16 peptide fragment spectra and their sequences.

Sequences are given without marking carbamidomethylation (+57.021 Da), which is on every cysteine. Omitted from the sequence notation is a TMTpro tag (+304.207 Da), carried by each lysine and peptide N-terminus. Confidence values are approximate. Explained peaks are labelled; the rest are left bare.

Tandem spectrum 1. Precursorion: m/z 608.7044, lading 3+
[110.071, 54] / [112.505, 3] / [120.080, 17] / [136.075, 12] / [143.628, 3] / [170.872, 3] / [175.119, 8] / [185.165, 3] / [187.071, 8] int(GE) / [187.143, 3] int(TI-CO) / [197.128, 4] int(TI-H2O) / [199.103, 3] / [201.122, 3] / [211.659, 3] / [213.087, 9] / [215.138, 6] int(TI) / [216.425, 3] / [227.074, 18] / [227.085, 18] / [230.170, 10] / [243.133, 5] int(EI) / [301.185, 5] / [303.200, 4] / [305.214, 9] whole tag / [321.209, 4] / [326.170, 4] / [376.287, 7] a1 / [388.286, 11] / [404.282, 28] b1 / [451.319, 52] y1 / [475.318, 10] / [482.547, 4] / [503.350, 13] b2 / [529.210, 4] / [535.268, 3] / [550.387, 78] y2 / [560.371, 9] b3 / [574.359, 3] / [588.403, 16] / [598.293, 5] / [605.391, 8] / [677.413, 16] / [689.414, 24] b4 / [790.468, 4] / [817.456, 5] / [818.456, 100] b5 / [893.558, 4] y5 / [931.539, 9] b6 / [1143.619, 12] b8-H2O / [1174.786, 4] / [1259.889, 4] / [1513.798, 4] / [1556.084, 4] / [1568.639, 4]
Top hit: VVGEEIETIVK
Assignment confidence: 0.99
Modified residues: only the fixed ones
Formula: C70[13C]14H144N14[15N]4O25

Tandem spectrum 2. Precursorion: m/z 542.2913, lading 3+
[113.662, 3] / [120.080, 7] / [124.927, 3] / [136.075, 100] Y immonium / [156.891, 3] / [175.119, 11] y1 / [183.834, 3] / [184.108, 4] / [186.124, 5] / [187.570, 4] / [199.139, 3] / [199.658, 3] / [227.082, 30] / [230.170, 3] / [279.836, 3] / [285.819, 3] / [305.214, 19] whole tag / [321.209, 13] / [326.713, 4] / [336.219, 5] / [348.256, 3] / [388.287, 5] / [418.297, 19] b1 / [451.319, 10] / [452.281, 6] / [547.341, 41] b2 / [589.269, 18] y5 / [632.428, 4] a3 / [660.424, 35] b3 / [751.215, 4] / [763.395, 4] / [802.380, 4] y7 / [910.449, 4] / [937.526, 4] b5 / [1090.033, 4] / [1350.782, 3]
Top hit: IELYNVNNGER
Assignment confidence: 0.99
Modified residues: only the fixed ones
Formula: C64[13C]7H114N18[15N]2O23

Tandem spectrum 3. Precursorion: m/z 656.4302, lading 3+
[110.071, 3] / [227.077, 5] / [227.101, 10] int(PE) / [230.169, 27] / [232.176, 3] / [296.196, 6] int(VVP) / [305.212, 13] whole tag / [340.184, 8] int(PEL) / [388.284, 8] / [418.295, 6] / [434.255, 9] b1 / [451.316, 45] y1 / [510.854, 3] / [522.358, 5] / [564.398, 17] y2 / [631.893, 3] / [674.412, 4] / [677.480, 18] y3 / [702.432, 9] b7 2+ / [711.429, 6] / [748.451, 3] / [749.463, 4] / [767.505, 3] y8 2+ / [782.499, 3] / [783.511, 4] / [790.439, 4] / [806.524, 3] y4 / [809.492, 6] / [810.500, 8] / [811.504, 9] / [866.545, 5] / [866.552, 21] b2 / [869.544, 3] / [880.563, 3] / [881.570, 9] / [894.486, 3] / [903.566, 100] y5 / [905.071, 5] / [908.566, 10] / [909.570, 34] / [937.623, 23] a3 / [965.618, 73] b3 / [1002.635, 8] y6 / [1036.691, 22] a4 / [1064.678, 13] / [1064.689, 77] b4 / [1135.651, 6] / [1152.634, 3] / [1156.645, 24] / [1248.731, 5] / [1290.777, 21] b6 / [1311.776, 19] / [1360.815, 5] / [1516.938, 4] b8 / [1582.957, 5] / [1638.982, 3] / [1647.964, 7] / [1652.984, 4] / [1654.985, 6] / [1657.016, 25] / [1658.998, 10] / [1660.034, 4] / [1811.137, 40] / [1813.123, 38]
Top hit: EKVVPELIK
Assignment confidence: 0.99
Modified residues: only the fixed ones
Formula: C73[13C]21H162N14[15N]6O23

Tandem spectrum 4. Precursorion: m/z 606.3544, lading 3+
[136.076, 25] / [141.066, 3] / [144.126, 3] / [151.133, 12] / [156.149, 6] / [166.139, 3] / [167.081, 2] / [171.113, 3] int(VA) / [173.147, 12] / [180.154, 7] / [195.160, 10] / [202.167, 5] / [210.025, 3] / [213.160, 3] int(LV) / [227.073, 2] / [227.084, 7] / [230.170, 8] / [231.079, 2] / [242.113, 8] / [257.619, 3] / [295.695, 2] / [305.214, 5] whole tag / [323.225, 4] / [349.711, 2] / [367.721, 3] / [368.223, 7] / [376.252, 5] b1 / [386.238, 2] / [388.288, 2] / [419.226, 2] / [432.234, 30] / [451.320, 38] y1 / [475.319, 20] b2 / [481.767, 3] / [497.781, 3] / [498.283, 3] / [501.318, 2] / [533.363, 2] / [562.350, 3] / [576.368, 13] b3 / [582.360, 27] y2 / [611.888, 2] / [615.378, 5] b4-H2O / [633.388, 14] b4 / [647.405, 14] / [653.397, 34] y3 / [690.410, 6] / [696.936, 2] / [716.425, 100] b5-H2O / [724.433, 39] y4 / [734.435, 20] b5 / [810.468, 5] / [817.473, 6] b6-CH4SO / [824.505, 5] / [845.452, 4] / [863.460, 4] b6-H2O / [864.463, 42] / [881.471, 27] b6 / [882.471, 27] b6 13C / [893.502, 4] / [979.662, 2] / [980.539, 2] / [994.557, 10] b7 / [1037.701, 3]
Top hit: AVTGTM[Oxidation]LVAAMK
Assignment confidence: 0.99
Modified residues: oxidation on M6
Formula: C67[13C]14H143N15[15N]4O22S2

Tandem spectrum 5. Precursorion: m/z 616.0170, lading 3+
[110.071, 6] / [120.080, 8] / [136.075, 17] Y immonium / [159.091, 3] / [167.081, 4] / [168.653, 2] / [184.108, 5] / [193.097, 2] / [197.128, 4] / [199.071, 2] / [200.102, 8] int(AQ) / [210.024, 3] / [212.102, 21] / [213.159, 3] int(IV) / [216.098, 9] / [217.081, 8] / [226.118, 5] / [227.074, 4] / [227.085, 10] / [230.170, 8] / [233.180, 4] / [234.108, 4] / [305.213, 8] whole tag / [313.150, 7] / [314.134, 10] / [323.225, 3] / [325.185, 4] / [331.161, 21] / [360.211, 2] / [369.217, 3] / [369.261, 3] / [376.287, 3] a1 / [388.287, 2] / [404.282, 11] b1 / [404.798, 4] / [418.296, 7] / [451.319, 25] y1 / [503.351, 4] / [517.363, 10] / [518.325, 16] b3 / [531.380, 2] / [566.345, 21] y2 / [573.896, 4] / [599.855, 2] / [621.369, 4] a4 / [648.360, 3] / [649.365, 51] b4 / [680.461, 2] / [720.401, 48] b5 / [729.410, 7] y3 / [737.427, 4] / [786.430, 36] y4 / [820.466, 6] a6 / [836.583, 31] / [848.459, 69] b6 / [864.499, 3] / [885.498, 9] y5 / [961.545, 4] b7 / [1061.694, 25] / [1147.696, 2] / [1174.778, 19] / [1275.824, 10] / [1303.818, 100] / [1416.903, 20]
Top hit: VGGMAQIVGYDK
Assignment confidence: 0.99
Modified residues: only the fixed ones
Formula: C70[13C]14H138N16[15N]4O23S

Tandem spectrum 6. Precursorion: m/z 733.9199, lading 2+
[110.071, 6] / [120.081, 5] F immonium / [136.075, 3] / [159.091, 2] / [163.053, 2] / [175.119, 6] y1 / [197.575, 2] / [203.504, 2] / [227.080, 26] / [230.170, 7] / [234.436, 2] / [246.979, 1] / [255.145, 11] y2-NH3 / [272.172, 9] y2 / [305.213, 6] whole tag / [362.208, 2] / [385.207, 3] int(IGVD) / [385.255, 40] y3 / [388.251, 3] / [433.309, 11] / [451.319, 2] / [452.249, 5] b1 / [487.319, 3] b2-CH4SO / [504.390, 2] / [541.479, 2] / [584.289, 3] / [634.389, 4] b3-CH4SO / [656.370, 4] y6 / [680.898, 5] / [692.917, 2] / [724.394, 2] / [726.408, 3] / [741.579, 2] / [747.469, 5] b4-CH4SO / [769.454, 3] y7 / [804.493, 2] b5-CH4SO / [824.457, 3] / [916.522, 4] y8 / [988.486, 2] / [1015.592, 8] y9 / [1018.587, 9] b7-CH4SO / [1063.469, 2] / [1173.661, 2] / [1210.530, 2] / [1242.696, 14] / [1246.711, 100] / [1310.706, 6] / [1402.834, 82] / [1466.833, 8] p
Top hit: M[Oxidation]VFIGVDLPR
Assignment confidence: 0.99
Modified residues: oxidation on M1
Formula: C61[13C]7H112N14[15N]2O17S

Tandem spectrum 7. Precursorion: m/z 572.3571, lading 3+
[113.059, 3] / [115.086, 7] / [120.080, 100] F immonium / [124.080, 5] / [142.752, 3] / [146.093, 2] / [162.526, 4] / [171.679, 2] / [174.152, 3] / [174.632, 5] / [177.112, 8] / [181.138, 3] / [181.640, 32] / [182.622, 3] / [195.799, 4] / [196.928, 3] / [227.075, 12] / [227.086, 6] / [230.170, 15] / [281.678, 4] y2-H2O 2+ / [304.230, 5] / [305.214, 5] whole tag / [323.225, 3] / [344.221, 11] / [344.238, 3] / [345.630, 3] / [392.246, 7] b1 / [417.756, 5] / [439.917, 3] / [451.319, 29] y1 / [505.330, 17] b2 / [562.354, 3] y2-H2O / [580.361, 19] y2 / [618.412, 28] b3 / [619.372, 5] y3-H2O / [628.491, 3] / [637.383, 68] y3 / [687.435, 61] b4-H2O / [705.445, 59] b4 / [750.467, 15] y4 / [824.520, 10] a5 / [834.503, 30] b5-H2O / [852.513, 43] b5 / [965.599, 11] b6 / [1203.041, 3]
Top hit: SILSFLLGEK
Assignment confidence: 0.99
Modified residues: only the fixed ones
Formula: C68[13C]14H137N13[15N]4O21

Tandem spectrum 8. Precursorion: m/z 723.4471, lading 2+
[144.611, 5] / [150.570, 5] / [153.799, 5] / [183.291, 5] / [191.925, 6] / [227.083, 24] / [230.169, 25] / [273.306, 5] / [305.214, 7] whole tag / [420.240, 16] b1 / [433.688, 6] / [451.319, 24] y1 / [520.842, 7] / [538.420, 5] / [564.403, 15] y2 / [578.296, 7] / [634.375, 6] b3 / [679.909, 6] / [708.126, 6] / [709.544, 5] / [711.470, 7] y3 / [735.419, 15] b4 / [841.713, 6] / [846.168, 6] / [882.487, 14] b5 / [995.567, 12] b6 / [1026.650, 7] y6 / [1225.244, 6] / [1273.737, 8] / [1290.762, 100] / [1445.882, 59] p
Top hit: DLTTFLK
Assignment confidence: 0.95
Modified residues: only the fixed ones
Formula: C55[13C]14H114N10[15N]4O18

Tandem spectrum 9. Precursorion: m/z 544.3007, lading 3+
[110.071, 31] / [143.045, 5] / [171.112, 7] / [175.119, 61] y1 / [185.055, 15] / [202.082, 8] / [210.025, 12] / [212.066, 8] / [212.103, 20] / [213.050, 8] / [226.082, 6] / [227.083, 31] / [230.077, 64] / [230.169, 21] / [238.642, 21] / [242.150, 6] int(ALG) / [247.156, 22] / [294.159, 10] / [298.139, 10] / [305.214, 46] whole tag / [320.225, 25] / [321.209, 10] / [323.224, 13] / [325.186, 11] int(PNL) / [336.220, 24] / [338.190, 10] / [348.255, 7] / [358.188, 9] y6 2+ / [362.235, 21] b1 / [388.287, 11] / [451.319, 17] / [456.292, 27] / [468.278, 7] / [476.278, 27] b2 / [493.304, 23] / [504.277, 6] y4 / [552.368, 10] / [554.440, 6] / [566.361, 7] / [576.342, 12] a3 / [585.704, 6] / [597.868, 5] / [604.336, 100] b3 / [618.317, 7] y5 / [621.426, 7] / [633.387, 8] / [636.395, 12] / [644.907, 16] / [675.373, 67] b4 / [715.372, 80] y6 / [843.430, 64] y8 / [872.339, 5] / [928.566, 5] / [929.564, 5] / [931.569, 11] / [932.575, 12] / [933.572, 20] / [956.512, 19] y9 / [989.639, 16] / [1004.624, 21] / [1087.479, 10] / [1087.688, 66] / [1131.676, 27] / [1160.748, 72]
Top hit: GNQALGAPNLTDR
Assignment confidence: 0.99
Modified residues: only the fixed ones
Formula: C62[13C]7H116N20[15N]2O23

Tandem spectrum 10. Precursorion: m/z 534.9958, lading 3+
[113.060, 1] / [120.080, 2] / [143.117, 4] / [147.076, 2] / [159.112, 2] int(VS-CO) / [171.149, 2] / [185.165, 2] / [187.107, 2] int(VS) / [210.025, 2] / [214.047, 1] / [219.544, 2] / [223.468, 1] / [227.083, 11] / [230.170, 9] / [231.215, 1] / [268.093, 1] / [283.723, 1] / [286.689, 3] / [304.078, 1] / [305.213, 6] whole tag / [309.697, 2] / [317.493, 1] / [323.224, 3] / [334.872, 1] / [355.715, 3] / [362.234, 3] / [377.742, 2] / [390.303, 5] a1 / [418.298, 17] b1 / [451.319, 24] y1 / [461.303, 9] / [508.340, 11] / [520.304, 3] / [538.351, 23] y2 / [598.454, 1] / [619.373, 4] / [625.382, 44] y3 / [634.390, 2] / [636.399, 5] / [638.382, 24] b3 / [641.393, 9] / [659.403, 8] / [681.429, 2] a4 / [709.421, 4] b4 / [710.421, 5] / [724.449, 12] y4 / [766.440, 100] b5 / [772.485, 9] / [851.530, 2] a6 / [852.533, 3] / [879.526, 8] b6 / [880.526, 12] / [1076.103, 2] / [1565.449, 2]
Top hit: IYGAGIVSSK
Assignment confidence: 0.99
Modified residues: only the fixed ones
Formula: C61[13C]14H125N13[15N]4O20

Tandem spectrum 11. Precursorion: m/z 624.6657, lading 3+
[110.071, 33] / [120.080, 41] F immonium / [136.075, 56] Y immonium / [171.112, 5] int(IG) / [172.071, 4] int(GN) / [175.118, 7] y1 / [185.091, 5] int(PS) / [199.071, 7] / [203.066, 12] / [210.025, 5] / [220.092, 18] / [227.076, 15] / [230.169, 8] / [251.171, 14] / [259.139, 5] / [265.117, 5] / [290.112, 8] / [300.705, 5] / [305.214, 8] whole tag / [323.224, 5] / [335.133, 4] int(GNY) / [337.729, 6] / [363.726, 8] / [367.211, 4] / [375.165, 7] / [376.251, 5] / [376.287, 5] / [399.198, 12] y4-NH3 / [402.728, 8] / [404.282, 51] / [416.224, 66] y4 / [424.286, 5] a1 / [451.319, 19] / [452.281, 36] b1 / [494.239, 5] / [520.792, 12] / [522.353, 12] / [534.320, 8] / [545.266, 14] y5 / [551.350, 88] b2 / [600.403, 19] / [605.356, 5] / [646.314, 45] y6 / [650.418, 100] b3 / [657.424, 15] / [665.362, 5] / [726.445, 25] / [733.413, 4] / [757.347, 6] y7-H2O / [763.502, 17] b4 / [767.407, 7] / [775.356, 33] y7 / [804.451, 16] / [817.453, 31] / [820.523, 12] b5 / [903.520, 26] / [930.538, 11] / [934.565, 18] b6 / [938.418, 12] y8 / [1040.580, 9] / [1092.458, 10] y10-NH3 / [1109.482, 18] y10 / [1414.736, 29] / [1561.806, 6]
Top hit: FVVIGNYETEPSGR
Assignment confidence: 0.99
Modified residues: only the fixed ones
Formula: C78[13C]7H131N19[15N]2O26

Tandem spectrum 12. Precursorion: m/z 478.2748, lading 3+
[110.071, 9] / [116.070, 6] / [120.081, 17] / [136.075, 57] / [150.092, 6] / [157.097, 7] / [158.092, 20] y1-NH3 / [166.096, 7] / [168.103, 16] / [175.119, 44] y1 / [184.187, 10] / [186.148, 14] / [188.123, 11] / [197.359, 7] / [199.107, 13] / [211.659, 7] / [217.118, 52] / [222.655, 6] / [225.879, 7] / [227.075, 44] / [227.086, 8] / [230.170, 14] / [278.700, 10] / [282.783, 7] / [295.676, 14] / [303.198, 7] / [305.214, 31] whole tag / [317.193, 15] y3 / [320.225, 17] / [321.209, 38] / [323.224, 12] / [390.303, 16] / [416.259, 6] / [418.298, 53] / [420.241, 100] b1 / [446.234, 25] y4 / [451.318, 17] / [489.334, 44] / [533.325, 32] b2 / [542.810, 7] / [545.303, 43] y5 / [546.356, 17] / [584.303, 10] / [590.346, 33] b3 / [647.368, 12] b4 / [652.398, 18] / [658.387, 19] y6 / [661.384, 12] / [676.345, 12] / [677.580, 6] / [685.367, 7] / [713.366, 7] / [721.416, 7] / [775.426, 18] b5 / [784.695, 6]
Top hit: DIGGQLVEAAR
Assignment confidence: 0.99
Modified residues: only the fixed ones
Formula: C55[13C]7H106N16[15N]2O20

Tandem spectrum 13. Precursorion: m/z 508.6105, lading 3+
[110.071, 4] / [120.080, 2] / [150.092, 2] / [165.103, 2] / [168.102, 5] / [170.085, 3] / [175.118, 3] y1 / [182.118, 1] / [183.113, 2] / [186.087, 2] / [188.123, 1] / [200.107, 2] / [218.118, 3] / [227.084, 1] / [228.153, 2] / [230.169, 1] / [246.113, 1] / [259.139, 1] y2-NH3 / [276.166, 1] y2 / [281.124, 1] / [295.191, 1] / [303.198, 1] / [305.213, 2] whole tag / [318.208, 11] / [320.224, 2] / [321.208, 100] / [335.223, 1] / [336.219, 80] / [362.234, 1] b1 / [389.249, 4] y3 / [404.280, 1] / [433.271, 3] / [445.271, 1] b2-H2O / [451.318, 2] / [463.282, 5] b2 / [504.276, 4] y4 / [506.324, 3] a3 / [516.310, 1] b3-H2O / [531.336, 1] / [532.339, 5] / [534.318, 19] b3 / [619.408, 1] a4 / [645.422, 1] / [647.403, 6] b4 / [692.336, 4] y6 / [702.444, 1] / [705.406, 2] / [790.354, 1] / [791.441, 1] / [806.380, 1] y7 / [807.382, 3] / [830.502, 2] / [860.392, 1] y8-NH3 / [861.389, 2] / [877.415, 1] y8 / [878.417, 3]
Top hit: GTAIANGMDLTR
Assignment confidence: 0.99
Modified residues: only the fixed ones
Formula: C57[13C]7H111N17[15N]2O21S

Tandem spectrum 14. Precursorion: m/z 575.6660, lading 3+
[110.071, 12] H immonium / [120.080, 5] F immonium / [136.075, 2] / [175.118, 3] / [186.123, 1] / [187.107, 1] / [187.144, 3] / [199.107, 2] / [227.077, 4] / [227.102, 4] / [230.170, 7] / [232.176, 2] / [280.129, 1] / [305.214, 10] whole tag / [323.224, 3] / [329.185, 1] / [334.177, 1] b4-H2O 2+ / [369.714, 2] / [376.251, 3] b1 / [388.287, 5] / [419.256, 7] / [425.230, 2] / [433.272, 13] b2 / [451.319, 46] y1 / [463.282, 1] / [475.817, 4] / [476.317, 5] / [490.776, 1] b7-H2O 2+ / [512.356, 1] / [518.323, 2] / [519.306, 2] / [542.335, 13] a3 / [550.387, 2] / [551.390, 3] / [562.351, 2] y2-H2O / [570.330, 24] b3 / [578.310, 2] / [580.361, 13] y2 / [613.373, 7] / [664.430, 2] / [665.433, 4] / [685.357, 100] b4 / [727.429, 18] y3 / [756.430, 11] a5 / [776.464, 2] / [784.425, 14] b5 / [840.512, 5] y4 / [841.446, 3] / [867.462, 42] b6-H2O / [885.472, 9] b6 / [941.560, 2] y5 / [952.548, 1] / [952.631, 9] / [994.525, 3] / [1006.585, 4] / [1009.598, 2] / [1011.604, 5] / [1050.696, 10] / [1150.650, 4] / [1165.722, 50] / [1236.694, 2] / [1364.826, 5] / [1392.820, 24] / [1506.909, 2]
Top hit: AGHDVTLFEK
Assignment confidence: 0.99
Modified residues: only the fixed ones
Formula: C66[13C]14H127N15[15N]4O22

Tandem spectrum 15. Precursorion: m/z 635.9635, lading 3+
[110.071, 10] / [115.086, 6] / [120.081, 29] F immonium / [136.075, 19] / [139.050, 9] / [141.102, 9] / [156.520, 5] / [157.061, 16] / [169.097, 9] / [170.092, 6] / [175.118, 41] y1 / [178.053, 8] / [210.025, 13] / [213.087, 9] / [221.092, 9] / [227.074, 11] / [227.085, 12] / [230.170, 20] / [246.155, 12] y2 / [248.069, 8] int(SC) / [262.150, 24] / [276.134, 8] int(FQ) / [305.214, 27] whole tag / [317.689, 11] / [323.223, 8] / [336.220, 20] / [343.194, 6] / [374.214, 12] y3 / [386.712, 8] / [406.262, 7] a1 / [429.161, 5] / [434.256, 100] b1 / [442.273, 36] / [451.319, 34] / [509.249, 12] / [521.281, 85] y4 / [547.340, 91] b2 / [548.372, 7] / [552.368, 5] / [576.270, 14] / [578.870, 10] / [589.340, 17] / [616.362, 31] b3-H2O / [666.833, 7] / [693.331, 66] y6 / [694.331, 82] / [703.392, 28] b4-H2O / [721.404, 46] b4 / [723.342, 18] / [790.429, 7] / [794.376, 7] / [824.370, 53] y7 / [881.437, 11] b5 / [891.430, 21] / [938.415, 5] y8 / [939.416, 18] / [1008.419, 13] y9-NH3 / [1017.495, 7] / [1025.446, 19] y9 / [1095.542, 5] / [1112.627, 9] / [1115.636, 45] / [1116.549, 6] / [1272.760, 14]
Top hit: EISSCSNMGDFQAR
Assignment confidence: 0.99
Modified residues: only the fixed ones
Formula: C71[13C]7H125N21[15N]2O28S2

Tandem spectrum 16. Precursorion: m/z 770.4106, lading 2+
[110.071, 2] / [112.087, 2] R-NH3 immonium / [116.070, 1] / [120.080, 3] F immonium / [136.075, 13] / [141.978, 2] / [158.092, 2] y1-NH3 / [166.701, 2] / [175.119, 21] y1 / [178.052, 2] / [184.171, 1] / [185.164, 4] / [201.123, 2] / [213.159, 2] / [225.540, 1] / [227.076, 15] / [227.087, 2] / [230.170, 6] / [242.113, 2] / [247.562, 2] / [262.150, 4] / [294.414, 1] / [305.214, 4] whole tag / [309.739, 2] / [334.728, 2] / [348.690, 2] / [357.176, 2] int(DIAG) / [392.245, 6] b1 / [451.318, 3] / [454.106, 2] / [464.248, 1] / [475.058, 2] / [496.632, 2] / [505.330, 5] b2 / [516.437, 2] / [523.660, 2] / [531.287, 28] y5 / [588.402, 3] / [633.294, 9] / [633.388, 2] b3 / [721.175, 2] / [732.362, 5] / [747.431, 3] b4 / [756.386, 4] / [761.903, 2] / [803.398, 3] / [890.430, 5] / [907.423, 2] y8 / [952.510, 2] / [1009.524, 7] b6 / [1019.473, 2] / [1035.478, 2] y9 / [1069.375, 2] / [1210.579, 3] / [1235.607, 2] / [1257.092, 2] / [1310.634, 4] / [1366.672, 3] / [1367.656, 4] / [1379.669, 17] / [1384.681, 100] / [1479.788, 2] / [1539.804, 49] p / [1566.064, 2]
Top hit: SLQNFDIAGDR
Assignment confidence: 0.99
Modified residues: only the fixed ones
Formula: C60[13C]7H107N17[15N]2O22

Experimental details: Enzyme used for proteolysis: trypsin. These spectra were measured on Orbitrap Exploris 480. Fragment m/z values are singly charged equivalents where a charge could be assigned, and as recorded otherwise.